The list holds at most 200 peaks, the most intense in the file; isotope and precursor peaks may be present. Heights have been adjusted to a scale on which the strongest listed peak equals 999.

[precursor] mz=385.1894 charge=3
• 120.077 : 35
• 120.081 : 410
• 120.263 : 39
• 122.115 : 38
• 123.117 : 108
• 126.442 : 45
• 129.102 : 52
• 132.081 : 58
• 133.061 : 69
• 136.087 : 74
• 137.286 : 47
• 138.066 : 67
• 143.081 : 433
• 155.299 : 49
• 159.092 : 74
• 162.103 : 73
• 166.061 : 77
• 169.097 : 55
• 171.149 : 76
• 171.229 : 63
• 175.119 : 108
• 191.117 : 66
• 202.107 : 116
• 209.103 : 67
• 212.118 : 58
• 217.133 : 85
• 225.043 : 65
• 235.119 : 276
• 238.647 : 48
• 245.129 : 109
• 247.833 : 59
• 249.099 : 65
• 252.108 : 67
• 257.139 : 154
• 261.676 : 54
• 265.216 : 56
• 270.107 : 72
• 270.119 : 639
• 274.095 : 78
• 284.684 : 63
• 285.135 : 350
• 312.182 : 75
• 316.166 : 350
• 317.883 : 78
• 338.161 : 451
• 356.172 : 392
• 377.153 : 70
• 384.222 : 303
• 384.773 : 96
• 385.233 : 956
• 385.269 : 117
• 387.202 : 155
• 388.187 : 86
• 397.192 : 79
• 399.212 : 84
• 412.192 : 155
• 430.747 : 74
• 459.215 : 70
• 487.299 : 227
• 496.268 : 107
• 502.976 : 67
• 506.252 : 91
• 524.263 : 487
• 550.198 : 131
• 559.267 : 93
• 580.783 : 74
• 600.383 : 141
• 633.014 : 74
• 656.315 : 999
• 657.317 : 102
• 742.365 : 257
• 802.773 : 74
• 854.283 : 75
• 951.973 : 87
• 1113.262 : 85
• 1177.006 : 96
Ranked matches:
- AAAFHPFAAHN | 99%
Explained intensity: 42% | Cleavages seen: 7 of 10 | Protein's organism: Candidatus Thiodictyon | Observed mass: 1152.546 Da
Identified fragments: 133.061 -> y1, 270.119 -> y2, 412.192 -> y4, 559.267 -> y5, 656.315 -> y6, 397.192 -> y7++, 506.252 -> y9++, 143.081 -> b2, 742.365 -> b7, 252.108 -> y2-H2O, 316.166 -> int(PFA), 356.172 -> int(AFH), 387.202 -> int(PFAA), 524.263 -> int(PFAAH), 120.081 -> Imm-F, 657.317 -> y6 13C

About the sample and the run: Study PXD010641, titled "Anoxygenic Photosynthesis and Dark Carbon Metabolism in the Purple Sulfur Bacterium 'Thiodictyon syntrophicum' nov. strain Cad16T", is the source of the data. Organism of origin: Candidatus Thiodictyon syntrophicum str. Cad16. Sample details: strain: Cad16T; genome: GCA_002813775.1; material: cells from in situ dialysis bag culture; medium: autotrophic Pfennig's medium II; setting: Lake Cadagno chemocline, in situ. The protein sample was treated with trypsin for digestion. Fragment spectra were generated by HCD and measured on Q Exactive.